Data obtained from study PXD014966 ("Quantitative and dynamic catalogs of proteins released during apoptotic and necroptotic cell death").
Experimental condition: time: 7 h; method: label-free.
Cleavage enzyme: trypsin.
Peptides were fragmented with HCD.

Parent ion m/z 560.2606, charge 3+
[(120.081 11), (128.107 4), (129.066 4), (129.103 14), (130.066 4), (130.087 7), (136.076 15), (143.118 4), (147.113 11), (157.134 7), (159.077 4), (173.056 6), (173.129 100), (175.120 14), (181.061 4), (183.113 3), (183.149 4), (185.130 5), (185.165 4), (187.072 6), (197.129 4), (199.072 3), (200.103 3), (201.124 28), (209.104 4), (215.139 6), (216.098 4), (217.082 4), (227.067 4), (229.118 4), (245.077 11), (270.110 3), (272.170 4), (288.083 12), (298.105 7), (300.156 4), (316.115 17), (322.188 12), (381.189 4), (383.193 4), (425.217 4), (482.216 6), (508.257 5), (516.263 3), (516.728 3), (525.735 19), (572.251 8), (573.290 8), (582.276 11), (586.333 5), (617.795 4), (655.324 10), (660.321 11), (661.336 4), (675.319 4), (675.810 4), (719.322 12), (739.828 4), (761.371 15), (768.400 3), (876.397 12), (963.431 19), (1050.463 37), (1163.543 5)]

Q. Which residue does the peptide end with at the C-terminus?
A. Arginine (R)

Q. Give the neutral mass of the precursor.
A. 1677.760 Da, calculated as (m/z − 1.00728) × 3.

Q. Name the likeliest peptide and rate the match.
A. {"SLEDALSSDTSGH[Carbamidomethyl]FR": "probable"}

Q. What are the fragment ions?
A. 173.129 is a2; 1050.463 is y9; 201.124 is b2; 963.431 is y8; 525.735 is y9 2+; 316.115 is internal-EDA; 761.371 is y6; 175.120 is y1; 322.188 is y2; 876.397 is y7; 120.081 is F immonium; 582.276 is y10 2+; 660.321 is y5; 245.077 is internal-ED; 573.290 is y4; 157.134 is internal-AL-CO; 298.105 is internal-EDA-H2O; 482.216 is y8 2+; 187.072 is internal-DA; 1163.543 is y10; 185.130 is internal-AL; 300.156 is internal-DAL; 227.067 is internal-ED-H2O; 739.828 is y13 2+; 159.077 is internal-DA-CO; 217.082 is internal-DT; 617.795 is y11 2+; 381.189 is y6 2+; 516.263 is y3; 199.072 is internal-DT-H2O; 516.728 is y9-H2O 2+; 183.113 is b2-H2O

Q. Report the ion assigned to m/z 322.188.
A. m/z 322.188: y2, the last 2 residues (FR), charge 1+.